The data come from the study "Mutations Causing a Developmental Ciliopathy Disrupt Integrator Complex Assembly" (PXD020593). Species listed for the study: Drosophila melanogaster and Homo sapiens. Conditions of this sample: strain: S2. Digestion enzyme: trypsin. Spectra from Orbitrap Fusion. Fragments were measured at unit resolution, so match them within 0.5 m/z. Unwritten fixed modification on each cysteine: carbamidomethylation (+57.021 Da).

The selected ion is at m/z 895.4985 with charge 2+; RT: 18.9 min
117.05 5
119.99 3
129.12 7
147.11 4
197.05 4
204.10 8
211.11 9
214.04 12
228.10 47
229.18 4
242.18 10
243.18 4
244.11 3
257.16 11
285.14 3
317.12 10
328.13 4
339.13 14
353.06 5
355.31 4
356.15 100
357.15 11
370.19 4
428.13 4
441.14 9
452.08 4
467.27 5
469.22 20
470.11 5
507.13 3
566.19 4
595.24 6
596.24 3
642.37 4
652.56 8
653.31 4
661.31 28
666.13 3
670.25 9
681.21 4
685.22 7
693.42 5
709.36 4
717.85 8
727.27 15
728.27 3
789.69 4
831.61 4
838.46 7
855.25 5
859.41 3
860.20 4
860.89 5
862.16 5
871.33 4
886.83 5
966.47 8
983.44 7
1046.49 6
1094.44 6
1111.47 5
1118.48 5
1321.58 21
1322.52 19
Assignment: VQQIPIQQQGPQQLGK
Posterior probability: 0.99
Mods: none | Precursor error: -1.2 ppm | Explained intensity: 71% | Bonds covered: 12 of 15 | Residues the ladder does not order: V1-Q2, P11-Q13
Ion assignments: 129.12: y1-H2O | 147.11: y1 | 204.10: y2 | 211.11: b2-NH3 | 228.10: b2 | 317.12: y3 | 328.13: a3 | 339.13: b3-NH3 | 356.15: b3 | 357.15: b3 isotope | 441.14: a4 | 452.08: b4-NH3 | 469.22: b4 | 470.11: b4 isotope | 566.19: b5 | 653.31: y6-NH3 | 661.31: b6-H2O or y12++ | 670.25: y6 | 709.36: y7-H2O | 717.85: y13++ | 727.27: y7 | 728.27: y7 isotope | 838.46: y8-NH3 | 855.25: y8 | 966.47: y9-NH3 | 983.44: y9 | 1046.49: b9-NH3 | 1094.44: y10-NH3 | 1111.47: y10 | 1321.58: y12 | 1322.52: y12 isotope